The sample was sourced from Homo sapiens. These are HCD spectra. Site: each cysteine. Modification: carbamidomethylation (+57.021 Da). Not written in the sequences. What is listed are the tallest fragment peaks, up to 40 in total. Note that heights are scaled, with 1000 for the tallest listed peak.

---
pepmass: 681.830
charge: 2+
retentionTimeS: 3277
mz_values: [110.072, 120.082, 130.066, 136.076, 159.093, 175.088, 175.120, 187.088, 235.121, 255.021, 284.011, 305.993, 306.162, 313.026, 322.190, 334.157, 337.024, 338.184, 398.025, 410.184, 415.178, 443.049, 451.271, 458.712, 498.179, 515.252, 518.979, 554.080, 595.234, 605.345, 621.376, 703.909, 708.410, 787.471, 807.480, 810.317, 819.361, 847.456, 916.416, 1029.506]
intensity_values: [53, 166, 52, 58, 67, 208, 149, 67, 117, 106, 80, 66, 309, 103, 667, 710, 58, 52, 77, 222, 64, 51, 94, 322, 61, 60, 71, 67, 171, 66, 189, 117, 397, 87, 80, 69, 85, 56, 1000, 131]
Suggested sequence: FWLPHNMDFR, 0.99
Modifications: none
Elemental formula: C65H87N17O14S
Monoisotopic mass: 1361.6339 Da
Explained intensity: 65%
Bonds covered: 5 of 9
Order not shown by the fragments: F1-W2, H5-D8
Annotation: 175.120 [y1] | 322.190 [y2] | 819.361 [y6] | 410.184 [y6++] | 916.416 [y7] | 458.712 [y7++] | 1029.506 [y8] | 515.252 [y8++] | 334.157 [b2] | 306.162 [a2] | 235.121 [internal PH] | 498.179 [internal HNMD] | 595.234 [internal PHNMD] | 110.072 [Imm-H] | 120.082 [Imm-F] | 159.093 [Imm-W]